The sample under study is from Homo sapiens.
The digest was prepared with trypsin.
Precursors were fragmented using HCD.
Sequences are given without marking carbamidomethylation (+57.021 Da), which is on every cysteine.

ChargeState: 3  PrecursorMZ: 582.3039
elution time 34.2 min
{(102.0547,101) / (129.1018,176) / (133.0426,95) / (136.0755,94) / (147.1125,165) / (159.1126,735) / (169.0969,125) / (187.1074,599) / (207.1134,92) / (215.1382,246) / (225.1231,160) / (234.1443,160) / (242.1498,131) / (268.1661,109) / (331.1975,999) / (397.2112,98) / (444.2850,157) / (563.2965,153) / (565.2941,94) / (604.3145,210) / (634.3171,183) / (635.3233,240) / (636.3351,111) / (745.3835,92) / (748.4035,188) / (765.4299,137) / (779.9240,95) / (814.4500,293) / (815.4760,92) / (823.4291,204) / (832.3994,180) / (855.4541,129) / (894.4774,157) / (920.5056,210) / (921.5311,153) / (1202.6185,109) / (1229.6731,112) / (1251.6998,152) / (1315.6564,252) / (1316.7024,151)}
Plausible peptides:
  VSVNERVM[Oxidation]PICLPSK [confident]
PTMs: oxidation on M8; Chemical formula: C74H129N21O23S2; Calculated mass: 1743.9012 Da; Precursor error: -6.5 ppm; Explained intensity: 52%; Protein: Haptoglobin (HP, P00738); Protein positions: 256-270; Measured neutral mass: 1743.890 Da; Order not fixed by the main ion series: V3-M8, P9-I10
Matched peaks: y1 = 147.1125, y2 = 234.1443, y3 = 331.1975, y4 = 444.2850, y5 = 604.3145, y7 = 814.4500, y14++ = 823.4291, b2 = 187.1074, y1-H2O = 129.1018, b2-H2O = 169.0969, b3-H2O = 268.1661, a2 = 159.1126, immonium E = 102.0547, immonium C(cam) = 133.0426